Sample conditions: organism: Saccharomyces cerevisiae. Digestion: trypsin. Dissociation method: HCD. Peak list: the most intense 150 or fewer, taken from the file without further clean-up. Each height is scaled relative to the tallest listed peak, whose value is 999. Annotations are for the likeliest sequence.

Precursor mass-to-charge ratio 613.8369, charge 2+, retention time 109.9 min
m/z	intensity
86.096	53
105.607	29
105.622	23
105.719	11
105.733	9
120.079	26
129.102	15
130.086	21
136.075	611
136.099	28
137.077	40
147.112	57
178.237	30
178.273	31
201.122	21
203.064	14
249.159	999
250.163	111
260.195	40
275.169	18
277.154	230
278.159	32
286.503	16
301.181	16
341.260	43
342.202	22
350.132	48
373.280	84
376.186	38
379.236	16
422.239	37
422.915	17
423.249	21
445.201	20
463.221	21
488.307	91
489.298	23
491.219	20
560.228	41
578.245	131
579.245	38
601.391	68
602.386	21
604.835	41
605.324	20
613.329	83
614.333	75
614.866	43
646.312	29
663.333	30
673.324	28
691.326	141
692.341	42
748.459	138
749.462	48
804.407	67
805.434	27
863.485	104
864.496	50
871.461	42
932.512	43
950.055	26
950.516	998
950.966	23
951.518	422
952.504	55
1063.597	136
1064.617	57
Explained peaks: 249.159 = a(2), 950.516 = y(8), 136.075 = imm Y, 951.518 = y(8) iso1, 277.154 = b(2), 748.459 = y(6), 1063.597 = y(9), 250.163 = a(2) iso1, 863.485 = y(7), 488.307 = y(4), 373.280 = y(3), 601.391 = y(5), 147.112 = y(1), 86.096 = imm L/I, 864.496 = y(7) iso1, 749.462 = y(6) iso1, 350.132 = int(SDF), 932.512 = y(8)-H2O, 604.835 = prec-H2O++, 137.077 = imm Y iso1, 260.195 = y(2), 376.186 = int(DFL), 278.159 = b(2) iso1, 120.079 = imm F, 342.202 = int(LDL), 201.122 = int(LS), 463.221 = int(LSDF), 130.086 = y(1)-NH3, 605.324 = prec-NH3++, 129.102 = y(1)-H2O, 203.064 = int(SD)
Hits:
* YLSDFLDLLK (prob. 99%)
Chemical formula: C59H91N11O17 | Calculated monoisotopic mass: 1225.6594 Da | Mass error: -0.2 ppm | Explained intensity: 77% | Cleavages seen: 9 of 9 | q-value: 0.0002 | Stretches of unproven order: none